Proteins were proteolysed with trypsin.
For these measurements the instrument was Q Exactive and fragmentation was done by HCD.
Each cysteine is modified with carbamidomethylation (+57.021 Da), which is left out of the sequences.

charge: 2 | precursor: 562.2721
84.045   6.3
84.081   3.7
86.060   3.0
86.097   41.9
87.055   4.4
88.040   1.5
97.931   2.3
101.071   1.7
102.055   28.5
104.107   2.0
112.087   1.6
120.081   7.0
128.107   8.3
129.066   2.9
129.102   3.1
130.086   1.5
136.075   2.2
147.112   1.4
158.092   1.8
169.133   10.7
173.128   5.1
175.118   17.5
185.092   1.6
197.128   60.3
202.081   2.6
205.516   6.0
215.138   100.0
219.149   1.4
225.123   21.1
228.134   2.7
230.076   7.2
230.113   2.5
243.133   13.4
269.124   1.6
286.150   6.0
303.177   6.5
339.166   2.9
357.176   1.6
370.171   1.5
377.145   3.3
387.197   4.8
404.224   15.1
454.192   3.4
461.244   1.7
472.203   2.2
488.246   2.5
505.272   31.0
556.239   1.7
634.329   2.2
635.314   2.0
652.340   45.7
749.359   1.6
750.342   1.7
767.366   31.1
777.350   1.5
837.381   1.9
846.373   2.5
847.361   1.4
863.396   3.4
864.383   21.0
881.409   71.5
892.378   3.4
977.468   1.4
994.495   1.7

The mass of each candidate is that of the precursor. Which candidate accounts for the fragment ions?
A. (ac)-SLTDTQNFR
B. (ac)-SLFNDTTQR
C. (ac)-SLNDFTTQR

(ac)-SLNDFTTQR (C). b and y ions matched: 4 for A, 7 for B and 11 for C.

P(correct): 85%
Annotation: {"a(2)": 215.138, "y(7)": 881.409, "y(5)": 652.340, "immonium L/I": 86.097, "y(6)": 767.366, "y(4)": 505.272, "a(1)": 102.055, "b(2)-H2O": 225.123, "y(7)-NH3": 864.383, "y(1)": 175.118, "y(3)": 404.224, "b(2)": 243.133, "ND internal": 230.076, "immonium F": 120.081, "y(2)": 303.177, "immonium Q-NH3": 84.045, "y(2)-NH3": 286.150, "y(3)-NH3": 387.197, "immonium N": 87.055, "y(7)-H2O": 863.396, "b(4)-H2O": 454.192, "NDF internal": 377.145, "b(3)-H2O": 339.166, "LN internal": 228.134, "ND-CO internal": 202.081, "TQ internal": 230.113, "y(4)-NH3": 488.246, "y(5)-H2O": 634.329, "b(4)": 472.203, "y(5)-NH3": 635.314, "y(1)-NH3": 158.092, "y(6)-NH3": 750.342, "y(8)": 994.495, "immonium Q": 101.071, "immonium R-NH3": 112.087, "b(3)": 357.176, "y(6)-H2O": 749.359, "immonium D": 88.040, "y(8)-NH3": 977.468}